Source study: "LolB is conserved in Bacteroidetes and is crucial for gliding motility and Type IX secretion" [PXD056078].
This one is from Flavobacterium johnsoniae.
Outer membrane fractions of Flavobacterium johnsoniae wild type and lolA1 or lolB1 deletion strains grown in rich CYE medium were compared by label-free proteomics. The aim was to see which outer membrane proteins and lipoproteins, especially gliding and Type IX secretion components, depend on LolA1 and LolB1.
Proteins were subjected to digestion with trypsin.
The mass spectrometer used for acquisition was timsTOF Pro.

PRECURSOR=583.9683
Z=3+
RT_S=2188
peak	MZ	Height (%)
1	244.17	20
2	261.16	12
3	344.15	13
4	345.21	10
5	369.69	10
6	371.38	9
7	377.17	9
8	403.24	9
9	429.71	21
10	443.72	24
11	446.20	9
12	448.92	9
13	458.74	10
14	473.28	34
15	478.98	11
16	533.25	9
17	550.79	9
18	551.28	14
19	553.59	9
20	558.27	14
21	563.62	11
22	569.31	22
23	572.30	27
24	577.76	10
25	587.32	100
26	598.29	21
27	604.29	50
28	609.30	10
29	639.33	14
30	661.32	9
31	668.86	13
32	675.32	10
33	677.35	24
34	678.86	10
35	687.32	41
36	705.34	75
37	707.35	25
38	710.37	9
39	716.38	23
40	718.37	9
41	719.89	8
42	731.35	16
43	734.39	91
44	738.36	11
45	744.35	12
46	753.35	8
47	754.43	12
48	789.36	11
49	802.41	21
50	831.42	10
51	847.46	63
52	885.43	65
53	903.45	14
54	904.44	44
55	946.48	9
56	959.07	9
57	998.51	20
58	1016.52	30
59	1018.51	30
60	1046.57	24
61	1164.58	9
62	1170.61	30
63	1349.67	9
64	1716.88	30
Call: FFTHATPTLFNAGTPK
Chance of being right: 0.99
Molecular formula: C83H120N20O22
Calculated mass: 1748.8886 Da
Mass error: -3.2 ppm
Share of listed intensity explained: 53%
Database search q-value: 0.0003
Neutral mass: 1748.883 Da
Fragment ions: 244.17 is y2 | 261.16 is internal LF | 345.21 is y3 | 473.28 is y5 | 533.25 is b4 | 569.31 is y6-18 | 587.32 is y6 | 604.29 is b5 | 639.33 is b11^2 | 668.86 is y13-18^2 | 687.32 is b6-18 | 705.34 is b6 | 716.38 is y7-18 | 734.39 is y7 | 802.41 is b15^2 | 847.46 is y8 | 885.43 is b8-18 | 903.45 is b8 | 998.51 is b9-18 | 1016.52 is b9